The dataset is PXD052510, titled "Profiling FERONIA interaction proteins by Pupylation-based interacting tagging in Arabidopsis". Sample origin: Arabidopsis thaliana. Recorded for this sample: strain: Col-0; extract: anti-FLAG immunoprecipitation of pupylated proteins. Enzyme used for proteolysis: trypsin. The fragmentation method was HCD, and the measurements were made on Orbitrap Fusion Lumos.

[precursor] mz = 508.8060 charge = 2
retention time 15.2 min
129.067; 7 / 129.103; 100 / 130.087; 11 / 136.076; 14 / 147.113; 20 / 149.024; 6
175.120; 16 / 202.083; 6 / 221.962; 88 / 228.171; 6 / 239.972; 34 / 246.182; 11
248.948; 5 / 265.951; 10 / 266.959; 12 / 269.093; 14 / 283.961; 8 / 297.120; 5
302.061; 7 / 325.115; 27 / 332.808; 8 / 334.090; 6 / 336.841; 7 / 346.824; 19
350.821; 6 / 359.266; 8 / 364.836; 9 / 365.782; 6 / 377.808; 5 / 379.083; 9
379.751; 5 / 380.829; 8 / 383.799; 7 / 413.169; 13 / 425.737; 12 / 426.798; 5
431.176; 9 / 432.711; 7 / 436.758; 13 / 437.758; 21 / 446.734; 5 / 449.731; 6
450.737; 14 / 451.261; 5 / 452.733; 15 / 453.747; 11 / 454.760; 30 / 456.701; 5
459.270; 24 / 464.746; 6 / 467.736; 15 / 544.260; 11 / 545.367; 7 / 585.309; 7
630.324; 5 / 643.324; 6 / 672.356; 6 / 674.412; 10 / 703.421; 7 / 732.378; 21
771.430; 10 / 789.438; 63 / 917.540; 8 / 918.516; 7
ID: VKDESVLVK
Estimated confidence: 0.99
Mods: none
Chemical formula: C45H81N11O15
Theoretical neutral mass: 1015.5914 Da
Error: +6.0 ppm
Explained peaks: 147.11 (y1), 246.18 (y2), 359.27 (y3), 545.37 (y5), 674.41 (y6), 789.44 (y7), 917.54 (y8), 459.27 (y8 2+), 228.17 (b2), 771.43 (b7), 129.10 (y1-H2O), 130.09 (y1-NH3)